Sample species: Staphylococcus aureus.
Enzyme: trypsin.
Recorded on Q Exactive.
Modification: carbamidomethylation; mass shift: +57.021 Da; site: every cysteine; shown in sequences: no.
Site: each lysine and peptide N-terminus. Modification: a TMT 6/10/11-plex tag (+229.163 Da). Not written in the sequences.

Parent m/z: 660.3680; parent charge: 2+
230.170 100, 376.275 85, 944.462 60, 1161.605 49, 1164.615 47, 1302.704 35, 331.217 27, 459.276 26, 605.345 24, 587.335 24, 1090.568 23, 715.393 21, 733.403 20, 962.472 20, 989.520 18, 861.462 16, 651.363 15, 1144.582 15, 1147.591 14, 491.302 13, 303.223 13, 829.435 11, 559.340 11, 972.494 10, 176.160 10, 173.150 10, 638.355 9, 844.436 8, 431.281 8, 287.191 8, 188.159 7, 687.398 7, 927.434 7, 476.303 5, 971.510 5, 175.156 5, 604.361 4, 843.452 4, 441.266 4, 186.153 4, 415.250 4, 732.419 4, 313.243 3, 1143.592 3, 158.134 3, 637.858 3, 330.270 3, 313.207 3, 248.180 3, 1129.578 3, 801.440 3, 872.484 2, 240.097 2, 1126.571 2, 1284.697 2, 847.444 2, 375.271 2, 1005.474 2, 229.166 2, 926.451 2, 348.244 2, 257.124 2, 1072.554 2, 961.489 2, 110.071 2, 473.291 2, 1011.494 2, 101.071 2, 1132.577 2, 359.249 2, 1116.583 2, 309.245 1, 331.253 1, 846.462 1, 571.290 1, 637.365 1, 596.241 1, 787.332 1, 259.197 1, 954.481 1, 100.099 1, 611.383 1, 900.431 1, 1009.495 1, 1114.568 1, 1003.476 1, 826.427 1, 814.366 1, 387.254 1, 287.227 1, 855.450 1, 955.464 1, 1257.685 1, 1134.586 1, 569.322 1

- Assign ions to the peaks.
  230.170 -> tag ion, 376.275 -> y1, 944.462 -> b6, 331.217 -> b1, 459.276 -> b2, 605.345 -> y3, 587.335 -> b3, 715.393 -> b4, 733.403 -> y4, 989.520 -> y6, 861.462 -> y5, 651.363 -> parent-H2O^2, 491.302 -> y2, 303.223 -> a1, 829.435 -> b5, 559.340 -> a3, 972.494 -> y6-NH3, 844.436 -> y5-NH3, 431.281 -> a2, 687.398 -> a4, 927.434 -> b6-NH3, 971.510 -> y6-H2O, 843.452 -> y5-H2O, 441.266 -> b2-H2O, 801.440 -> a5, 926.451 -> b6-H2O, 257.124 -> internal-QQ, 473.291 -> y2-H2O, 101.071 -> immonium Q, 359.249 -> y1-NH3, 569.322 -> b3-H2O

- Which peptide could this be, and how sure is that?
  TQQQNDK
Certainty: 99%
Alternative assignments: -

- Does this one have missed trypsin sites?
  No missed cleavages.